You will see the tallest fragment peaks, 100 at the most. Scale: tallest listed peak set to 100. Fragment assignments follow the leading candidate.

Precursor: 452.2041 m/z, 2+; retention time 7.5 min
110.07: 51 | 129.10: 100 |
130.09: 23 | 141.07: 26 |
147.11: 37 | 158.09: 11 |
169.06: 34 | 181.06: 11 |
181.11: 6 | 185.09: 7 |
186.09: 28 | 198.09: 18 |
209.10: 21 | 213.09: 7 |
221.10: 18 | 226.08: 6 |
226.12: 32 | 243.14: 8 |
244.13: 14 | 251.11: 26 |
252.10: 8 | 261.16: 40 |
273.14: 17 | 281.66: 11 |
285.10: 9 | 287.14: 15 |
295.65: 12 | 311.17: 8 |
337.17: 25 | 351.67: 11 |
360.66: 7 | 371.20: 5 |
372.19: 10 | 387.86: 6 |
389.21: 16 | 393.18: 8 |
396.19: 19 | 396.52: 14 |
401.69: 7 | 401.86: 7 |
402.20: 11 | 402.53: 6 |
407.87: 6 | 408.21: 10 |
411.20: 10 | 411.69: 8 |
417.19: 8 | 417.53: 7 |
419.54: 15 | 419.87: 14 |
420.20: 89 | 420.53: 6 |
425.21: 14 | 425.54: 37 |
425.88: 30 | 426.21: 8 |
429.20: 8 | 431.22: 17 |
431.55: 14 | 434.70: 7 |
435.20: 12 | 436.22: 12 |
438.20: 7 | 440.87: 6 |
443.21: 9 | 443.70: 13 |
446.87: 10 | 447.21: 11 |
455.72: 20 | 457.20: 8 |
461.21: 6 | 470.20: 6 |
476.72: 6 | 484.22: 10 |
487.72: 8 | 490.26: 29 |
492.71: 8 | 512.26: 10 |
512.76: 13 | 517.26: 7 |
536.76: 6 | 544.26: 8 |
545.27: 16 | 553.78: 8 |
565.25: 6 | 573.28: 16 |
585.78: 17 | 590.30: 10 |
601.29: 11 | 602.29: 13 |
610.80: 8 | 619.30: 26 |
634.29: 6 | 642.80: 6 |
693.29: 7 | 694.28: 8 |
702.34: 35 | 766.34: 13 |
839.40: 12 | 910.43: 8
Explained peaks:
* 110.07 = immonium H
* 129.10 = y1-H2O
* 130.09 = y1-NH3
* 147.11 = y1
* 221.10 = b2-CH4SO
* 243.14 = y2-H2O
* 244.13 = y2-NH3
* 261.16 = y2
* 285.10 = b2
* 371.20 = y3-H2O
* 372.19 = y3-NH3
* 389.21 = y3
* 420.20 = precursor-CH4SO^2+
* 490.26 = y4
* 601.29 = y5-H2O
* 619.30 = y5
* 693.29 = b6-CH4SO
* 702.34 = y6-CH4SO
* 766.34 = y6
Possible identities:
#1 HM(+15.99)ETQNK: very high
Mods: oxidation on M2
Elemental formula: C35H58N12O14S
Theoretical neutral mass: 902.3916 Da
Precursor error: +2.2 ppm
Bond coverage: 6 of 6
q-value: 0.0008
Protein's organism: Escherichia coli
Cleavage: one end was not made by the enzyme
Order taken from the database: none

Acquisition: The sample was obtained from Escherichia coli. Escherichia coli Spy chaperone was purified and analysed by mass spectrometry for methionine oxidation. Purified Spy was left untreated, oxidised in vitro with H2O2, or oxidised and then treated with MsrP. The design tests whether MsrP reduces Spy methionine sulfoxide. Proteins were digested with trypsin. The experiment used Orbitrap Astral as its mass spectrometer.